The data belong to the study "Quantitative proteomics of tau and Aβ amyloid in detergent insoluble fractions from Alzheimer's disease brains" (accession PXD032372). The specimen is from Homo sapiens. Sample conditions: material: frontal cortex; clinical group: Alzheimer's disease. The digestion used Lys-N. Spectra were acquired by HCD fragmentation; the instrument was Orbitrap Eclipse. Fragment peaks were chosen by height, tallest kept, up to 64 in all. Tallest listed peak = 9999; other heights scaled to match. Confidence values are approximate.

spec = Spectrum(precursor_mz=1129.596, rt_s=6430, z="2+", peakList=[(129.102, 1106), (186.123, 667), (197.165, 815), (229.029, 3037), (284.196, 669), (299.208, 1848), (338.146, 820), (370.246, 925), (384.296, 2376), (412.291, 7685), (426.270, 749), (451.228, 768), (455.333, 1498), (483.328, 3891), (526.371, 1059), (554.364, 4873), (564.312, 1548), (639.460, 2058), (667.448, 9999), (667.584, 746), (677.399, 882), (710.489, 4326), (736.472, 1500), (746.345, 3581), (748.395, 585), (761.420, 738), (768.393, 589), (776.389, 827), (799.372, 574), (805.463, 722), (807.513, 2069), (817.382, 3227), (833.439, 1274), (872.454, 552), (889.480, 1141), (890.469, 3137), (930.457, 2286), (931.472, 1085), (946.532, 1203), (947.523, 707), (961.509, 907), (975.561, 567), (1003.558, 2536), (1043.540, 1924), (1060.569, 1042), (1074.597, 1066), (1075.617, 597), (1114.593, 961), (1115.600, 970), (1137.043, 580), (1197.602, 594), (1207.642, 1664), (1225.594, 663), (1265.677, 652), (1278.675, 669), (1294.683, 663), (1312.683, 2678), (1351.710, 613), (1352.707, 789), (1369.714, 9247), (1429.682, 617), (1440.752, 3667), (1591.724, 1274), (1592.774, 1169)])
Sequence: KGLIAAIC(triox)AGPTALLAHEIGFGS
Assignment confidence: 90%
PTMs: trioxidation on C8 | Chemical formula: C100H164N26O31S | Calculated monoisotopic mass: 2257.1777 Da | Cleavages seen: 14 of 22 | Source protein: Parkinson disease protein 7 (PARK7, Q99497) | Precursor neutral mass: 2257.177 Da | Stretches of unproven order: K1-G2, A13-L14, H17-S23
Peak labels: 667.448: b7, 1369.714: y14, 412.291: b4, 554.364: b6, 483.328: b5, 1440.752: y15, 746.345: y7, 817.382: y8, 1312.683: y13, 384.296: a4, 930.457: y9, 1043.540: b11, 299.208: b3, 455.333: a5, 1591.724: y16, 889.480: b9, 526.371: a6, 1115.600: y11 M+1, 1114.593: y11, 338.146: int(AHE), 1352.707: y14-H2O M+1, 451.228: int(LAHE), 284.196: int(GLI), 186.123: b2, 1294.683: y13-H2O, 1351.710: y14-H2O, 799.372: y8-H2O, 872.454: b9-NH3